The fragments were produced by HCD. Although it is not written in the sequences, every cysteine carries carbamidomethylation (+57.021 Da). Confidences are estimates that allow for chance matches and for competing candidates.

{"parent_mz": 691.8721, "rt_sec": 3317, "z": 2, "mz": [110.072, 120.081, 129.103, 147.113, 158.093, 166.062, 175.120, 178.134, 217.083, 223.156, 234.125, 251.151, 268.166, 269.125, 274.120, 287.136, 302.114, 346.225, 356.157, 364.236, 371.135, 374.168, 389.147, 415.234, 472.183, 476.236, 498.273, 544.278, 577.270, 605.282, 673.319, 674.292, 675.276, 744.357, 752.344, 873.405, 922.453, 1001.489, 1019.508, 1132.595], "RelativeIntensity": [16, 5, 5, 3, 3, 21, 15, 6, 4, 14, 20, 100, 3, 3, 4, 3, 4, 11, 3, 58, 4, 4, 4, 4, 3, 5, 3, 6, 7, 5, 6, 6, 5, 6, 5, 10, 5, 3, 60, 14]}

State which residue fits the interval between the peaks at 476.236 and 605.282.
The spacing comes out at 129.046. That corresponds to glutamate (E), residue mass 129.043.

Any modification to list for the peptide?
No, nothing to report.

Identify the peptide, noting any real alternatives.
IHLPGLFEEAEK
Assignment confidence: almost certain
Other possibilities: none in contention

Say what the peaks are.
110.072 [H immonium]; 120.081 [F immonium]; 129.103 [y1-H2O]; 147.113 [y1]; 223.156 [a2]; 251.151 [b2]; 268.166 [internal-LPG]; 346.225 [b3-H2O]; 364.236 [b3]; 415.234 [internal-PGLF]; 476.236 [y4]; 544.278 [internal-PGLFE]; 605.282 [y5]; 673.319 [internal-PGLFEE]; 752.344 [y6]; 922.453 [y8]; 1001.489 [y9-H2O]; 1019.508 [y9]; 1132.595 [y10]

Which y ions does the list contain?
y1, y4, y5, y6, y8, y9 and y10.

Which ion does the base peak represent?
m/z 251.151 is assigned as b2, that is, the first 2 residues (IH), charge 1+.

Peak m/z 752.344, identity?
It is y6 at m/z 752.344: the last 6 residues (FEEAEK), charge 1+.